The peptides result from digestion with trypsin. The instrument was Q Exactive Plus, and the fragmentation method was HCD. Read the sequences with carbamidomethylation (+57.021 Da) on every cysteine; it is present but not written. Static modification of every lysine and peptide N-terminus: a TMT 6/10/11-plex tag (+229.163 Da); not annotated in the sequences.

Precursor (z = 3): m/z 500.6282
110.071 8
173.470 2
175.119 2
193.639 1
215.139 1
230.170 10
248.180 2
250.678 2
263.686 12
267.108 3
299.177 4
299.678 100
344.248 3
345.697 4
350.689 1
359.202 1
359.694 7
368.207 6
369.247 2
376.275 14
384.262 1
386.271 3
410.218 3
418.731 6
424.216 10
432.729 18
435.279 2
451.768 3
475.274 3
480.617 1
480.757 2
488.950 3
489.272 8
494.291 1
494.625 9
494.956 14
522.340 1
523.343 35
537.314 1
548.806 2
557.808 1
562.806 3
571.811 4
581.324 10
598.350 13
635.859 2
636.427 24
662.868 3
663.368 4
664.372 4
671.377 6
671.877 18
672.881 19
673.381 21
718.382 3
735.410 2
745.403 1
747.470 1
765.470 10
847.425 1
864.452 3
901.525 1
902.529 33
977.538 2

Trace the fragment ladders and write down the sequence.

The neutral mass is 1498.863 Da for the 3+ precursor at m/z 500.6282.

y fragments, read from the C-terminus, starting with one water and one proton (19.018):
y1 376.275: +357.257 = K(+229.16)
y2 523.343: +147.068 = F
y3 636.427: +113.084 = L/I
y4 765.470: +129.043 = E
y5 902.529: +137.059 = H
From the last y ion to the intact peptide (MH+): 597.34 = an unresolved gap

With a proton (1.007) as the starting point, the b ladder from the N-terminus reads:
b1 386.271: +385.264 = R with the terminal +229.16
b3 598.350: +212.079 = possibly D + P (order not shown)
b4 735.410: +137.060 = H
b5 864.452: +129.042 = E
b6 977.538: +113.086 = L/I
How far from the last b ion to MH+ minus water? 504.32 = possibly F + K(+229.16) (order not shown)

Sequence with mass gaps: R[212.079]HELFK. Read L as L or I.

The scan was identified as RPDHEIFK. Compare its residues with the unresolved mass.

212.079: PD, 212.080 by calculation
Its calculated mass is 1498.866 Da, and the precursor gives 1498.863.

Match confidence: almost certain
Annotated peaks: 376.275 y1; 523.343 y2; 636.427 y3; 765.470 y4; 902.529 y5; 451.768 y5++; 557.808 y7++; 386.271 b1; 193.639 b1++; 598.350 b3; 299.678 b3++; 735.410 b4; 368.207 b4++; 864.452 b5; 432.729 b5++; 977.538 b6; 489.272 b6++; 562.806 b7++; 548.806 y7-H2O++; 581.324 b3-NH3; 718.382 b4-NH3; 359.202 b4-H2O++; 359.694 b4-NH3++; 847.425 b5-NH3; 424.216 b5-NH3++; 480.757 b6-NH3++; 494.625 precursor-H2O+++; 494.956 precursor-NH3+++; 267.108 internal HE; 110.071 Imm-H; 230.170 intact tag